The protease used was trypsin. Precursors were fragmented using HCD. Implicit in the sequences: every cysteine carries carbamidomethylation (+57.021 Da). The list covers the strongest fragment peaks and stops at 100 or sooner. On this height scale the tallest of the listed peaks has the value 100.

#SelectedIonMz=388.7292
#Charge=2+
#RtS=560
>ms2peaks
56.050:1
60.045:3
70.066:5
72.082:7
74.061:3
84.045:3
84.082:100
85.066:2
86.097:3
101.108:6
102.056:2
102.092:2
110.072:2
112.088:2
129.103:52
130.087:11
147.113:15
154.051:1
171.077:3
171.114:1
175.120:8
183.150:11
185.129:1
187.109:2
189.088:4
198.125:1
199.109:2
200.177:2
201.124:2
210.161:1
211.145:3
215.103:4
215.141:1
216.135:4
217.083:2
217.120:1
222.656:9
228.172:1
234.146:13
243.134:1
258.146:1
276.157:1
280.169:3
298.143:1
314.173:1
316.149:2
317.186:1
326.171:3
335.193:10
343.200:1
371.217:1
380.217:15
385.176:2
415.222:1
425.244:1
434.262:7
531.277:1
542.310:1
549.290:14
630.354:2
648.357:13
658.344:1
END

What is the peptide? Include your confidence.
{"KVDVTSK": 0.99}

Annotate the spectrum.
147.113 (y1+), 234.146 (y2+), 335.193 (y3+), 434.262 (y4+), 549.290 (y5+), 648.357 (y6+), 228.172 (b2+), 343.200 (b3+), 630.354 (b6+), 129.103 (y1-H2O+), 130.087 (y1-NH3+), 216.135 (y2-H2O+), 217.120 (y2-NH3+), 317.186 (y3-H2O+), 531.277 (y5-H2O+), 210.161 (b2-H2O+), 211.145 (b2-NH3+), 326.171 (b3-NH3+), 425.244 (b4-NH3+), 101.108 (a1+), 200.177 (a2+), 380.217 (p-NH3++), 298.143 (DVT-H2O internal), 314.173 (VDV internal), 316.149 (DVT internal), 415.222 (VDVT internal), 60.045 (immonium S), 72.082 (immonium V), 74.061 (immonium T), 84.082 (immonium K-NH3)

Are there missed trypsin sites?
The sequence shows 1: after K1.

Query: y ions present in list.
y1, y2, y3, y4, y5 and y6.

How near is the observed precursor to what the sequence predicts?
We calculate m/z 388.7293, so the error is -0.2 ppm.